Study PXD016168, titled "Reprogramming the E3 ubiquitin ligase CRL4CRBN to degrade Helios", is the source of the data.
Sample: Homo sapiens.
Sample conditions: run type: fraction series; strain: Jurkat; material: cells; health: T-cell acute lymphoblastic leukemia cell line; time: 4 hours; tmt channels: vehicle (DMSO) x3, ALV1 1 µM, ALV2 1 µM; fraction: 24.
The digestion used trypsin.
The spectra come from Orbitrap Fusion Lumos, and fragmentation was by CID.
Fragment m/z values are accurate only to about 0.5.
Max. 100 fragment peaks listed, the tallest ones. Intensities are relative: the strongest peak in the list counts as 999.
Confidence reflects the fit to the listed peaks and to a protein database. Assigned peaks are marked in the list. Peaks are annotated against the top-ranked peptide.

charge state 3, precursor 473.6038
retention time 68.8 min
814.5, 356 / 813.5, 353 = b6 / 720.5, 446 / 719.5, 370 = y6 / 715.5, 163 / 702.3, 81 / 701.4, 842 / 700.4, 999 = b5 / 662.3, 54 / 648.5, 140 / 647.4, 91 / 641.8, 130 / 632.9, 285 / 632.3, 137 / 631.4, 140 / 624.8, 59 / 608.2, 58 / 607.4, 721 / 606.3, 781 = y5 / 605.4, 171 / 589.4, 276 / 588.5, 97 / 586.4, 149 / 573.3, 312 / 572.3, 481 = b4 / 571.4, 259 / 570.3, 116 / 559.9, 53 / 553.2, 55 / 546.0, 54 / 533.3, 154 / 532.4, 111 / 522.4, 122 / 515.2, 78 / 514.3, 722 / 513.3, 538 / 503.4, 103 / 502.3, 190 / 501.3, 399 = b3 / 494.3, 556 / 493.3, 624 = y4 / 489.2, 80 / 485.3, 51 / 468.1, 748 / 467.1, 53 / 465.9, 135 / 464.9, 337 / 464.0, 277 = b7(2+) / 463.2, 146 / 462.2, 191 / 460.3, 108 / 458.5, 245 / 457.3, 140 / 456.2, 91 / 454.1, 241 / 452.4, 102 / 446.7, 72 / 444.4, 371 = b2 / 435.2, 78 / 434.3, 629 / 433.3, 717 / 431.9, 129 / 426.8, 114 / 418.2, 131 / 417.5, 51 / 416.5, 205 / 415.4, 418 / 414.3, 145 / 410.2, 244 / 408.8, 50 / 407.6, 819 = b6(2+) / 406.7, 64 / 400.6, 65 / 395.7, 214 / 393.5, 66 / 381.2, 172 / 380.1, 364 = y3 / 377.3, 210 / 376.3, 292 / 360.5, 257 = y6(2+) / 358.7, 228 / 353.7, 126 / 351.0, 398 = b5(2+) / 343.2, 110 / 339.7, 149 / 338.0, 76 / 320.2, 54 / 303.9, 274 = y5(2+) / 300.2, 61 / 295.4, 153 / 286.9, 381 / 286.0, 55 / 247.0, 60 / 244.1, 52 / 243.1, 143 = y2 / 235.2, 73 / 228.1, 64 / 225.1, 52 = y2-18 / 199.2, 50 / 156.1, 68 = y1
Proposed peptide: [TMT6plex]-DVGAQILLHSH
Certainty: almost certain, 99%
Monoisotopic mass: 1417.7881 Da; Precursor error: +1.1 ppm; Share of listed intensity explained: 30%; Bond coverage: 9 of 10; Protein match: Cytosolic non-specific dipeptidase (CNDP2, Q96KP4); Protein positions: 290-300; Species: Homo sapiens; Observed mass: 1417.790 Da; Termini: one end was not made by the enzyme